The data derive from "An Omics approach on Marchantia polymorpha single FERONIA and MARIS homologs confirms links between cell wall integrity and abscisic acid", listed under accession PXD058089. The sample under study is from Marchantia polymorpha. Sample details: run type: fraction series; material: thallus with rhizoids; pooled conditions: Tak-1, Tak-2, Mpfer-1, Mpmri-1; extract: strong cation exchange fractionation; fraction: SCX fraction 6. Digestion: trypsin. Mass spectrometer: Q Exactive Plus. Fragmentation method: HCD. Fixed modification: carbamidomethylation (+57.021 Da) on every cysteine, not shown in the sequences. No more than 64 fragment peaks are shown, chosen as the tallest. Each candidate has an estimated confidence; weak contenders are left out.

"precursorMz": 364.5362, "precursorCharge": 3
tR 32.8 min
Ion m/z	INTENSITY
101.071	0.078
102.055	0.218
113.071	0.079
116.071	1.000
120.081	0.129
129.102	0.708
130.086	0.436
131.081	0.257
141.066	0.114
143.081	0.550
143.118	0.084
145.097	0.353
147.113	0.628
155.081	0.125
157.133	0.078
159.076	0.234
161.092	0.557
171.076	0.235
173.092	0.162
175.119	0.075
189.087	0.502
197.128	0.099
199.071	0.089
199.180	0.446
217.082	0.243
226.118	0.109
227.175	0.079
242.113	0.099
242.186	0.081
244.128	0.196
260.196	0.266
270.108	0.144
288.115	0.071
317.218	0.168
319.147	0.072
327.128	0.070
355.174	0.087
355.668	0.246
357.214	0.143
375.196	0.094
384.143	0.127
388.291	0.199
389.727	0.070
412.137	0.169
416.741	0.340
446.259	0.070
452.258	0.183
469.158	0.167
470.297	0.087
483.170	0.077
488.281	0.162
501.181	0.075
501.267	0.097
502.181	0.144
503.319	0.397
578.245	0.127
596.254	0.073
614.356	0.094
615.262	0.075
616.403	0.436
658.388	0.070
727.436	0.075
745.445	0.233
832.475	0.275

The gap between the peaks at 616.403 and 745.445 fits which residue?
Gap: 129.042 | Match: glutamate (E) | Residue mass: 129.043

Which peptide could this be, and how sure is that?
STASEIDKLK (high, 99%)

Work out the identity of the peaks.
102.055 immonium E, 129.102 y1-H2O, 130.086 y1-NH3, 147.113 y1, 161.092 a2, 171.076 b2-H2O, 189.087 b2, 242.113 b3-H2O, 242.186 y2-H2O, 260.196 y2, 357.214 internal-IDK, 388.291 y3, 416.741 y7++, 452.258 y8++, 470.297 internal-IDKL, 503.319 y4, 616.403 y5, 727.436 y6-H2O, 745.445 y6, 832.475 y7

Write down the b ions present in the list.
b2.